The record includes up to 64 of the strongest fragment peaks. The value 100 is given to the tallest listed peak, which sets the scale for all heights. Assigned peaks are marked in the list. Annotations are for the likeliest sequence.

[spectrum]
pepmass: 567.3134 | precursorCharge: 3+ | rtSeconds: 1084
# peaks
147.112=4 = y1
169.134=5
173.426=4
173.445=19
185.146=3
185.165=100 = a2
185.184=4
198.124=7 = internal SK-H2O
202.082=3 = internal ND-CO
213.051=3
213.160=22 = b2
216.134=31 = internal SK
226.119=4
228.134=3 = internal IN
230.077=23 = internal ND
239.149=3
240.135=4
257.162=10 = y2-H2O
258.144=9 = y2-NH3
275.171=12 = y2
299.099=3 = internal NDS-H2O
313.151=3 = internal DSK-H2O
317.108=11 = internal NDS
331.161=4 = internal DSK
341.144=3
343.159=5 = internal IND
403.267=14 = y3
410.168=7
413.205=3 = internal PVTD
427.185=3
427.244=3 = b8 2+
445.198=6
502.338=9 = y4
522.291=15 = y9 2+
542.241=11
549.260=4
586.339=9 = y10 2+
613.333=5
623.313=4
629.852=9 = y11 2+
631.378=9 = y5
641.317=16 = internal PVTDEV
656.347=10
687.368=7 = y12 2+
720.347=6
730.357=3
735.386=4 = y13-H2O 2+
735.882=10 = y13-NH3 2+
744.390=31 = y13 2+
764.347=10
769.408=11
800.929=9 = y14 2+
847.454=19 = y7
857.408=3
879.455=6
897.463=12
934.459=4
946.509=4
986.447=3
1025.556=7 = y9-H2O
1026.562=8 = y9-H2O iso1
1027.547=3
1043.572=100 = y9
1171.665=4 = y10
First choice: VINDSKPVTDEVKQK
Est. probability: 99%
Mods: none | Monoisotopic mass: 1698.9152 Da | Error: +1.9 ppm | Explained intensity: 76% | Taxon: Clostridioides difficile | Order taken from the database: P7-V8, T9-D10

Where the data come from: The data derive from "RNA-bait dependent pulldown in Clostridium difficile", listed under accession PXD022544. The material is from Clostridioides difficile 630. Bait RNAs coupled to adaptor-biotin streptavidin Dynabeads M-270; lysate applied, washed, eluted with LDS sample buffer; LC-MS/MS on Orbitrap Fusion. Digestion: trypsin. Measured on Orbitrap Fusion (HCD).